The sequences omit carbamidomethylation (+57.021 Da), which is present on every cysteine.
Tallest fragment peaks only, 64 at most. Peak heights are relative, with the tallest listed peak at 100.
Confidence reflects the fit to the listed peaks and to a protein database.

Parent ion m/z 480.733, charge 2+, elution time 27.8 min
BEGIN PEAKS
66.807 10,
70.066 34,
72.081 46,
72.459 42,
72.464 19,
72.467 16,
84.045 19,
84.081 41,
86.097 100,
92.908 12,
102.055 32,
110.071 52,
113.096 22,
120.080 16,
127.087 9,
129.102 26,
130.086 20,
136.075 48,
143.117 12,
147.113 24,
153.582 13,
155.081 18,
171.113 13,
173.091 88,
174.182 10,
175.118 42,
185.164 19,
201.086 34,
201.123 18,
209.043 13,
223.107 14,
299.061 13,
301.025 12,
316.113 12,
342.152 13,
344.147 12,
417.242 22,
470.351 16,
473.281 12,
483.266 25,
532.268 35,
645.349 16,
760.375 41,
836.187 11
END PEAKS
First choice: AEDIDIER 0.99
Modifications: none
Chemical formula: C39H65N11O17
Backbone bonds with an ion: 5 of 7
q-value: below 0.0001
Taxon: Nitrospira moscoviensis
Precursor neutral mass: 959.451 Da
Fragment ions:
86.097 Imm-L/I
173.091 a2
175.118 y1
760.375 y6
532.268 y4
201.086 b2
102.055 Imm-E
417.242 y3
84.045 Imm-E-H2O
645.349 y5
316.113 b3

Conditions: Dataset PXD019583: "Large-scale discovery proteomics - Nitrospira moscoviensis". The specimen is from Nitrospira moscoviensis. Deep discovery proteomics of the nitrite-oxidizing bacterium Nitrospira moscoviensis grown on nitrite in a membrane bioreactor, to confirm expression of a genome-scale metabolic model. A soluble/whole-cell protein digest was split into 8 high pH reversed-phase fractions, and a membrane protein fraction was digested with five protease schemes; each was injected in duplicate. Sample conditions: run type: fraction series; strain: M-1; genome: NZ_CP011801.1; material: cells; medium: NOB mineral salts medium with nitrite; setting: membrane bioreactor, steady state; extract: soluble protein fraction, high pH reversed-phase fractionated; fraction: high pH fraction 8. Cleaved with trypsin. Spectrometer: Q Exactive.